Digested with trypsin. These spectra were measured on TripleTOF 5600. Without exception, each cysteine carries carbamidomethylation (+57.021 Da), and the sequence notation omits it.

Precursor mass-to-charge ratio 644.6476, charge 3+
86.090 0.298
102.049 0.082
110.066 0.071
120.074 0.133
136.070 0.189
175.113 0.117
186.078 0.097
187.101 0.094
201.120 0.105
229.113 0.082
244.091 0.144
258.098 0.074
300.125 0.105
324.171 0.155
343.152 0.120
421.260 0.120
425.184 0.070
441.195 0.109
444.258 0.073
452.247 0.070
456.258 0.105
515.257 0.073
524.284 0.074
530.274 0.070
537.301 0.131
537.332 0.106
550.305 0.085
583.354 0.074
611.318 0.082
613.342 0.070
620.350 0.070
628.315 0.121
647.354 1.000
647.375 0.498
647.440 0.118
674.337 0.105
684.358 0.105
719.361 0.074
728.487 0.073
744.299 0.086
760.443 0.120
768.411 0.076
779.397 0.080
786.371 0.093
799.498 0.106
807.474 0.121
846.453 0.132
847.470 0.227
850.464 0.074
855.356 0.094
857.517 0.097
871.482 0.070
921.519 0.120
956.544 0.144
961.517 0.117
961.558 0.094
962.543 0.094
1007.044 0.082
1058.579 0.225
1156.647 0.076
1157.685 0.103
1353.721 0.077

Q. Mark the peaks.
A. y3 421.260, y4 550.305, y5 647.354, b6 744.299, y6 760.443, y7 847.470, y8 961.517

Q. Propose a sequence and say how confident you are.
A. {"GQNWEEQVNSLPEVFR": "99%"}

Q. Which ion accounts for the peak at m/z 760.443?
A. Peak m/z 760.443 -> y6: the last 6 residues (LPEVFR), charge 1+.

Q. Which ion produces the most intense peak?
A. The peak at m/z 647.354 is y5: the last 5 residues (PEVFR), charge 1+.

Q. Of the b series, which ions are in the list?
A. b6.